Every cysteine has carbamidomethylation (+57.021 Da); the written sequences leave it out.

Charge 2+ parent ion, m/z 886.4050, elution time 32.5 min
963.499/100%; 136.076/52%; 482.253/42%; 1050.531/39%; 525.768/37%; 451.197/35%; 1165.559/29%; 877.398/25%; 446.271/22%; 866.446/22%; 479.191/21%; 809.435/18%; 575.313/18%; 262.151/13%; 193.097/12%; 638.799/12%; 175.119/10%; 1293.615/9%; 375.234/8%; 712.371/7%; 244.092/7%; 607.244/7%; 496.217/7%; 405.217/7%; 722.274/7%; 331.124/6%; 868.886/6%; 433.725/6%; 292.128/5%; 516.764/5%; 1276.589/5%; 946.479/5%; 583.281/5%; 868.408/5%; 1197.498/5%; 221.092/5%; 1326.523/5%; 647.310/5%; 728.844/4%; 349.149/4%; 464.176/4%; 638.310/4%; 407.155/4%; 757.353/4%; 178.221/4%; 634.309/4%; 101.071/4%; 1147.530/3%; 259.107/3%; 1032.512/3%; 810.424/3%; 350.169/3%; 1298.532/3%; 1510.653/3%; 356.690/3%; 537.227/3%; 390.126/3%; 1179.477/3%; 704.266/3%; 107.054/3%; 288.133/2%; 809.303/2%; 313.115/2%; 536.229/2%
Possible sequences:
#1 (-17.03)-QFGYQDSPGPHEALSR (0.99)
PTMs: cyclisation to pyroglutamate on the N-terminus
Monoisotopic mass: 1770.7962 Da
Precursor error: -0.4 ppm
Intensity explained: 91%
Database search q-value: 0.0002
Neutral mass: 1770.795 Da
Stretches of unproven order: Q1-F2, G9-P10
Identified fragments:
101.071: immonium Q
136.076: immonium Y
175.119: y1
193.097: internal GY-28
221.092: internal GY
244.092: internal QD
259.107: b2
262.151: y2
288.133: a3
292.128: internal YQ
313.115: internal QDS-18
331.124: internal QDS
349.149: internal GYQ
375.234: y3
407.155: internal YQD
433.725: y8^2
446.271: y4
451.197: a4
464.176: internal GYQD
479.191: b4
482.253: y9^2
496.217: internal FGYQ
516.764: y10-18^2
525.768: y10^2
575.313: y5
583.281: y11^2
607.244: b5
638.310: y12-18^2
638.799: y12-17^2
647.310: y12^2
704.266: b6-18
712.371: y6
722.274: b6
728.844: y13^2
757.353: y14^2
809.303: b7
866.446: y8
877.398: prec-18^2
946.479: y9-17
963.499: y9
1032.512: y10-18
1050.531: y10
1165.559: y11
1179.477: b11-18
1197.498: b11
1276.589: y12-17
1293.615: y12
1298.532: a12
1326.523: b12
1510.653: b14

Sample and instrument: Instrument = Orbitrap Fusion ETD; fragmentation = HCD. Sample: chemically synthesised peptides.